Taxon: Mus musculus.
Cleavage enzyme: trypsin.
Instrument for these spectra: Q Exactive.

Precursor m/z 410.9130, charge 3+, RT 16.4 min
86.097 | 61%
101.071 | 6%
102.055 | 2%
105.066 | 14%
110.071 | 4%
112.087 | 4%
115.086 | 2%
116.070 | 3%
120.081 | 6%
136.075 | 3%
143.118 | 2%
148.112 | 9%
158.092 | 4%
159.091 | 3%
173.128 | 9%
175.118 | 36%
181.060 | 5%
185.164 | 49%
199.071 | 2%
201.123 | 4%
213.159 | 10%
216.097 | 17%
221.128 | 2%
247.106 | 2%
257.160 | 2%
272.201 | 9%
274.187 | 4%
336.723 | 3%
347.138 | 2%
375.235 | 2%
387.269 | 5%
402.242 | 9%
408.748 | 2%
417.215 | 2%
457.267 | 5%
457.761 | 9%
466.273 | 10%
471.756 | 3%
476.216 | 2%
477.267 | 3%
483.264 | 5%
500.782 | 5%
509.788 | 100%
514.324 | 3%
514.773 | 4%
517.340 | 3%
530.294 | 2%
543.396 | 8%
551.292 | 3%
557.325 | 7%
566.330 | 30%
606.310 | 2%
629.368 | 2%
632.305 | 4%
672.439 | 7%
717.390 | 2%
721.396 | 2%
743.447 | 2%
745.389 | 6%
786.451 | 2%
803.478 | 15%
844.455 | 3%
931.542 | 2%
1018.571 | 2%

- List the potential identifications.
  VLSQMEK[Dimethyl]IVR - 90%

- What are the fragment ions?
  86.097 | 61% [immonium L/I]
101.071 | 6% [immonium Q]
102.055 | 2% [immonium E]
105.066 | 14% [unassigned]
110.071 | 4% [unassigned]
112.087 | 4% [immonium R-NH3]
115.086 | 2% [unassigned]
116.070 | 3% [unassigned]
120.081 | 6% [unassigned]
136.075 | 3% [unassigned]
143.118 | 2% [unassigned]
148.112 | 9% [unassigned]
158.092 | 4% [y1-NH3]
159.091 | 3% [unassigned]
173.128 | 9% [int LS-CO]
175.118 | 36% [y1]
181.060 | 5% [unassigned]
185.164 | 49% [a2]
199.071 | 2% [unassigned]
201.123 | 4% [int LS]
213.159 | 10% [b2]
216.097 | 17% [int SQ]
221.128 | 2% [unassigned]
247.106 | 2% [unassigned]
257.160 | 2% [y2-NH3]
272.201 | 9% [y4++]
274.187 | 4% [y2]
336.723 | 3% [y5++]
347.138 | 2% [int SQM]
375.235 | 2% [unassigned]
387.269 | 5% [y3]
402.242 | 9% [y6++]
408.748 | 2% [unassigned]
417.215 | 2% [int MEK[Dimethyl]]
457.267 | 5% [y7-H2O++]
457.761 | 9% [y7-NH3++]
466.273 | 10% [y7++]
471.756 | 3% [unassigned]
476.216 | 2% [unassigned]
477.267 | 3% [unassigned]
483.264 | 5% [unassigned]
500.782 | 5% [y8-H2O++]
509.788 | 100% [y8++]
514.324 | 3% [unassigned]
514.773 | 4% [unassigned]
517.340 | 3% [unassigned]
530.294 | 2% [unassigned]
543.396 | 8% [y4]
551.292 | 3% [unassigned]
557.325 | 7% [y9-H2O++]
566.330 | 30% [y9++]
606.310 | 2% [unassigned]
629.368 | 2% [unassigned]
632.305 | 4% [unassigned]
672.439 | 7% [y5]
717.390 | 2% [unassigned]
721.396 | 2% [unassigned]
743.447 | 2% [unassigned]
745.389 | 6% [unassigned]
786.451 | 2% [y6-NH3]
803.478 | 15% [y6]
844.455 | 3% [b7]
931.542 | 2% [y7]
1018.571 | 2% [y8]

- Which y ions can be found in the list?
  y1, y2, y3, y4, y5, y6, y7, y8 and y9.

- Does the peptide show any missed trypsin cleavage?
  None.